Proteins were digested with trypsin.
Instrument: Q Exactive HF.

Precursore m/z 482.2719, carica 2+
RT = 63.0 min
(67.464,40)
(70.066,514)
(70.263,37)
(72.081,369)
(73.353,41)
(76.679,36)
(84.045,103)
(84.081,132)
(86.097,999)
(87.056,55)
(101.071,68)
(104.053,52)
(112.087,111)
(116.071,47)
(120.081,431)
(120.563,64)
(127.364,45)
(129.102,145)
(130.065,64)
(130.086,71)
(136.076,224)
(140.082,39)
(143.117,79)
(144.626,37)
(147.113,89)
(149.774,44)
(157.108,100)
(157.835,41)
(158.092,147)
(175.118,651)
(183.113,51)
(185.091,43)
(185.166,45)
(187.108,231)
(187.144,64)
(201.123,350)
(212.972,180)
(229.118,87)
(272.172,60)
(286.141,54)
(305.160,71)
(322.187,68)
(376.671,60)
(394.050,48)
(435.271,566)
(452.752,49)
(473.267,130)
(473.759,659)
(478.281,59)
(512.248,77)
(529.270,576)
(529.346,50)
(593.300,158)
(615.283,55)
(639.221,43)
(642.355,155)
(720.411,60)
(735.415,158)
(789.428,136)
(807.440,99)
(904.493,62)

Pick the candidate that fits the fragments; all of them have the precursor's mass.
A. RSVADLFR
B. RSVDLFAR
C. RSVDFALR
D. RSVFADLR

Answer: A (RSVADLFR). Per candidate, the matched b and y ions number 8 for A, 4 for B, 4 for C and 4 for D.

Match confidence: 99%
Interpreted peaks: y1 = 175.118 | y2 = 322.187 | y3 = 435.271 | y6 = 720.411 | y7 = 807.440 | b5 = 529.270 | b6 = 642.355 | b7 = 789.428 | y1-H2O = 157.108 | y1-NH3 = 158.092 | y2-NH3 = 305.160 | b5-NH3 = 512.248 | precursor-H2O++ = 473.267 | precursor-NH3++ = 473.759 | int. SV = 187.108 | int. DL-CO = 201.123 | int. DL = 229.118 | int. VAD = 286.141 | immonium V = 72.081 | immonium L/I = 86.097 | immonium R-NH3 = 112.087 | immonium F = 120.081